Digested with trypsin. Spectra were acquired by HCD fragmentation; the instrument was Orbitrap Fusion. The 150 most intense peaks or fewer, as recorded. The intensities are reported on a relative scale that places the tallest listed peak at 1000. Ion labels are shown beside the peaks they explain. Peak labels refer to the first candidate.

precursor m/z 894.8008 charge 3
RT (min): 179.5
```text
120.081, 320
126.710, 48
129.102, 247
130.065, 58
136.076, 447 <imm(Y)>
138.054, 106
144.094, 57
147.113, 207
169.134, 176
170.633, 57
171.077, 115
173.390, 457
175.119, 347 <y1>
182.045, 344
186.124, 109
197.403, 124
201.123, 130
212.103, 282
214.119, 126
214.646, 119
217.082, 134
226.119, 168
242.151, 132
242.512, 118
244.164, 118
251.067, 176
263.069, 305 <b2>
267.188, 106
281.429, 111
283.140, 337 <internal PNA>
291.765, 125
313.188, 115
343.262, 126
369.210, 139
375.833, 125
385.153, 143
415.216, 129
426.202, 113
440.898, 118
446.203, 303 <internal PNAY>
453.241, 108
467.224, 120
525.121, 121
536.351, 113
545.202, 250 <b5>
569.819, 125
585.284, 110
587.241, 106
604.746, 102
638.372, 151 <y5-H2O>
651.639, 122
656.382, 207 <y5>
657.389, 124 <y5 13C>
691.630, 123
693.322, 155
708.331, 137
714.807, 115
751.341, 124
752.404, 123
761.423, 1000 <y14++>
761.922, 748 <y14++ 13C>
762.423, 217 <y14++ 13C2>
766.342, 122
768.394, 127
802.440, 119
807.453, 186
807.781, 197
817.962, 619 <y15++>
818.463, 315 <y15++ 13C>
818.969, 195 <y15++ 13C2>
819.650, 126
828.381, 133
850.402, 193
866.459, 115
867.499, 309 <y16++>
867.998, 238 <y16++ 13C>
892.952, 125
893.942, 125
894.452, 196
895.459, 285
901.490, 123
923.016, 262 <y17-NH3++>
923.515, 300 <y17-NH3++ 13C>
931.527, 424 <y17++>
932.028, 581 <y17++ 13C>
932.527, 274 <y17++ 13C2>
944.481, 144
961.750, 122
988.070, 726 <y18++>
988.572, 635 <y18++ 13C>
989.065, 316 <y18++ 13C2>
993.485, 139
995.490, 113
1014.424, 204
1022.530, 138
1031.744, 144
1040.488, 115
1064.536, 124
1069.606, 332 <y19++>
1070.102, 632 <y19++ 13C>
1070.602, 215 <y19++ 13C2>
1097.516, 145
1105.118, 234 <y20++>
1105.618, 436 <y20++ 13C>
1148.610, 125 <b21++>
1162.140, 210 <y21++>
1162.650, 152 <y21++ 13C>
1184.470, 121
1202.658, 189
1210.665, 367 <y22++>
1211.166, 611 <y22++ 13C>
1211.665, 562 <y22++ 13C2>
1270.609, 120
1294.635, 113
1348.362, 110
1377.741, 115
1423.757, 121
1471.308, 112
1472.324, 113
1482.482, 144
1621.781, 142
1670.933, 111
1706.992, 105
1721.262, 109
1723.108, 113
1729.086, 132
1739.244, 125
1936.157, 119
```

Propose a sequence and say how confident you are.
DM(+15.99)PNAYIQVLPVGSPVTLDLRPDR [99%]

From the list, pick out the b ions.
b2, b5 and b21.

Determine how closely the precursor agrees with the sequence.
Calculated m/z 894.8022 implies an error of -1.5 ppm.